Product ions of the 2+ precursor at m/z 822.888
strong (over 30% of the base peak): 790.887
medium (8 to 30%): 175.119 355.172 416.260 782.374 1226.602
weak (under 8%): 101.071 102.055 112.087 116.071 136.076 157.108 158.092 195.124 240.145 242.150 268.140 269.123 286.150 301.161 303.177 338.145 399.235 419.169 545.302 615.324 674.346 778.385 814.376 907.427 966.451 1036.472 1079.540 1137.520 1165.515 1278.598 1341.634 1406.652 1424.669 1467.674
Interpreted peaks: {"y1": 175.119, "y2": 303.177, "y3": 416.260, "y4": 545.302, "y5": 674.346, "y7": 966.451, "y8": 1079.540, "y9": 1226.602, "y10": 1341.634, "b3": 419.169, "y1-H2O": 157.108, "y1-NH3": 158.092, "y2-NH3": 286.150, "y3-NH3": 399.235, "y11-CH4SO": 1424.669, "b2-CH4SO": 240.145, "b3-CH4SO": 355.172, "b5-CH4SO": 615.324, "b6-CH4SO": 778.385, "b7-CH4SO": 907.427, "b8-CH4SO": 1036.472, "b9-CH4SO": 1165.515, "b10-CH4SO": 1278.598, "b11-CH4SO": 1406.652, "parent-CH4SO(2+)": 790.887, "parent-NH3(2+)": 814.376, "imm(Q)": 101.071, "imm(E)": 102.055, "imm(R-NH3)": 112.087, "imm(Y)": 136.076}
Candidate: RM[Oxidation]DFIYEEELQR - very high, 99%
PTMs: oxidation on M2 | Calculated mass: 1643.7614 Da | Matched intensity: 84% | Cleavages seen: 9 of 11 | Residues the ladder does not order: R1-M2, Y6-E7

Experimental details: Cleavage enzyme: trypsin. For these measurements the instrument was Q Exactive.